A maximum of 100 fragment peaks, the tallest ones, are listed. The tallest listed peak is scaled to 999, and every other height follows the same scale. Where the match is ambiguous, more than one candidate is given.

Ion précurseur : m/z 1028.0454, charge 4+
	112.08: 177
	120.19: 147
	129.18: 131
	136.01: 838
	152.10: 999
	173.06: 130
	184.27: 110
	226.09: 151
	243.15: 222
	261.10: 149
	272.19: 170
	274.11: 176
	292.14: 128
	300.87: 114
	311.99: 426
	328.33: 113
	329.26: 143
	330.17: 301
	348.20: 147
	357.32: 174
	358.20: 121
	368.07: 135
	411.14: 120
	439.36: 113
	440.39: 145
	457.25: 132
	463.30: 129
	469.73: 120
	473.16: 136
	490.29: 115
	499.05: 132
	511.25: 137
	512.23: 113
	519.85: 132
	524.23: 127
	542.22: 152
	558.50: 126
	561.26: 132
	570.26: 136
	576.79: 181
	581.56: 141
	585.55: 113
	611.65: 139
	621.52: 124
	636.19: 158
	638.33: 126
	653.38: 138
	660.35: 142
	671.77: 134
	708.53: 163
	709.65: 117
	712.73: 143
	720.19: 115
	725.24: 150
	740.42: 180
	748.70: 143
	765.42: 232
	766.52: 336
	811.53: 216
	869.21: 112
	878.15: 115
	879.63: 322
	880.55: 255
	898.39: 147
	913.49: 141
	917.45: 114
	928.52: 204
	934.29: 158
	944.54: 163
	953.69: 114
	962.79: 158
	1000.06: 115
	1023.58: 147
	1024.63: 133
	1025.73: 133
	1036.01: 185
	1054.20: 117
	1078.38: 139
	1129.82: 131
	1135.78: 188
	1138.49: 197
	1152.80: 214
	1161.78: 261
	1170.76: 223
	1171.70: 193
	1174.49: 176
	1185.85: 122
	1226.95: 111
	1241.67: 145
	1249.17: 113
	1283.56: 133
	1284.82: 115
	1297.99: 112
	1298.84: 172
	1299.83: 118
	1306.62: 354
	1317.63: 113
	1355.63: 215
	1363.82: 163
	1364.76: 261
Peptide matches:
* KPLANELLFGSLVDGGQVTVALDKEKNELTYGFQSAQK picked at isotope +1, 60%
* KPLANELLFGSLVDGGQVTVALDKEKN[Deamidated]ELTYGFQSAQK, 15%
Deamidation and a 13C precursor both add about 1 Da.
Observed mass: 4108.152 Da (M+1 peak)
Matched peaks under the best match:
561.26: y5
708.53: y6
765.42: y7
928.52: y8
1135.78: y20^2
1249.17: y22^2
1306.62: y24^2
1363.82: y25^2
653.38: b6
766.52: b7
879.63: b8
440.39: b8^2
1170.76: b11
129.18: y1-18
329.26: y3-17
120.19: imm F
136.01: imm Y
1171.70: b11 isotope

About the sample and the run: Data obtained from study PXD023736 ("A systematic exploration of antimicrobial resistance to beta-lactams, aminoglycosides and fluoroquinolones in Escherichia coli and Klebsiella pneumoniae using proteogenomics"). Source species: Escherichia coli. Enzyme: trypsin. Instrument and fragmentation method: Orbitrap Fusion Lumos, HCD. Fragment m/z values are accurate only to about 0.5.